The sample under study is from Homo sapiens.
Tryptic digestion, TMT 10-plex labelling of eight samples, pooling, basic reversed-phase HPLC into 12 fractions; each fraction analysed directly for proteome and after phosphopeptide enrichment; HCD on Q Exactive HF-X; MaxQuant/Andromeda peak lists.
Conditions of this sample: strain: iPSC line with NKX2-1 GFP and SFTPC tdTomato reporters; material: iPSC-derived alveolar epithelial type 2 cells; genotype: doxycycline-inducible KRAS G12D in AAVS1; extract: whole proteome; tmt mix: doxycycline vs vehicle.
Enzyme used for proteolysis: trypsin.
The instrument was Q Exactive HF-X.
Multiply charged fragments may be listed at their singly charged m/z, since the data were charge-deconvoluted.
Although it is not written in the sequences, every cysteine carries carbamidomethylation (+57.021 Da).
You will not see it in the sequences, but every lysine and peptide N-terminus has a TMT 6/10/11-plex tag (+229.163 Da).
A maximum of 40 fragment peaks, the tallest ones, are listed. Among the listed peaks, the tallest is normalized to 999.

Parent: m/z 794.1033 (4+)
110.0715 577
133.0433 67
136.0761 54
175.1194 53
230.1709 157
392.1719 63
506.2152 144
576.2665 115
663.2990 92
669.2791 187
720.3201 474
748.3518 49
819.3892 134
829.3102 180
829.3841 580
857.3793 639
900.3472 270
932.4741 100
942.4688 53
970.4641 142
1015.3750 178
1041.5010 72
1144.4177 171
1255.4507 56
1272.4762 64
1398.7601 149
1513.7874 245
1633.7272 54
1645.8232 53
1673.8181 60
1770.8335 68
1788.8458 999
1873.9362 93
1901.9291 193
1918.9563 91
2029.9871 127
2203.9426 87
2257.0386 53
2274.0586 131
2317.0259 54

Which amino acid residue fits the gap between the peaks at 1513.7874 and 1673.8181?
The separation is 160.0307, consistent with cysteine (C) with carbamidomethylation at residue mass 160.0306.

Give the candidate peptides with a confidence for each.
- CGESGHLAKDCDLQEDACYNCGR 99%

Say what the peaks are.
175.12 -> y1, 392.17 -> y3, 506.22 -> y4, 669.28 -> y5, 829.31 -> y6, 900.35 -> y7, 1015.38 -> y8, 1144.42 -> y9, 1272.48 -> y10, 2203.94 -> y16, 2317.03 -> y17, 576.27 -> b3, 663.30 -> b4, 720.32 -> b5, 857.38 -> b6, 970.46 -> b7, 1041.50 -> b8, 1398.76 -> b9, 1513.79 -> b10, 1673.82 -> b11, 1788.85 -> b12, 1901.93 -> b13, 2029.99 -> b14, 2274.06 -> b16, 1255.45 -> y10-17, 1770.83 -> b12-18, 942.47 -> b13-18(2+), 2257.04 -> b16-17, 829.38 -> a6, 1645.82 -> a11, 1873.94 -> a13, 748.35 -> internal KDCD, 110.07 -> Imm-H, 133.04 -> Imm-C(cam), 136.08 -> Imm-Y, 230.17 -> cleaved tag

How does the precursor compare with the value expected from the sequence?
Referenced to the computed m/z of 794.1032, the error is +0.1 ppm.